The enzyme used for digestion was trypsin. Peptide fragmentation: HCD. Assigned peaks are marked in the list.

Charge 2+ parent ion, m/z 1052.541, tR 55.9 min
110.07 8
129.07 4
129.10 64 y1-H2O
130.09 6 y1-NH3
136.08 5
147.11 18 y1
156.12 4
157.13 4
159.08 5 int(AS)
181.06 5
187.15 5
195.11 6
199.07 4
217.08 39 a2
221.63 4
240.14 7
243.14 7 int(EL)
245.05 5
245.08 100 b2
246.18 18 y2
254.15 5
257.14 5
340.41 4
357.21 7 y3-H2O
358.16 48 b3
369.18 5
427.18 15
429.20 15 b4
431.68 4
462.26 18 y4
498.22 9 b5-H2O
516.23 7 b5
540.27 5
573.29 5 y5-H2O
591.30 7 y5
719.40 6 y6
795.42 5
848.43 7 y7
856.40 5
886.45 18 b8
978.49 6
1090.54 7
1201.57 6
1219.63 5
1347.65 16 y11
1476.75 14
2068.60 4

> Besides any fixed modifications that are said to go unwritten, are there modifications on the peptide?
No modification to report.

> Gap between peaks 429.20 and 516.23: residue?
Gap 87.03: serine (S), residue mass 87.03.

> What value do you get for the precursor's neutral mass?
With 1.00728 as the proton mass, (m/z − 1.00728) × 2 = 2103.067 Da.

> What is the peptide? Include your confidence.
DELASLKEQLEEKESEVK [99%]

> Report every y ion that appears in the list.
y1, y2, y4, y5, y6, y7 and y11.

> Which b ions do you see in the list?
b2, b3, b4, b5 and b8.

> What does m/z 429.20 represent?
The ion at m/z 429.20 is b4, corresponding to the first 4 residues (DELA), charge 1+.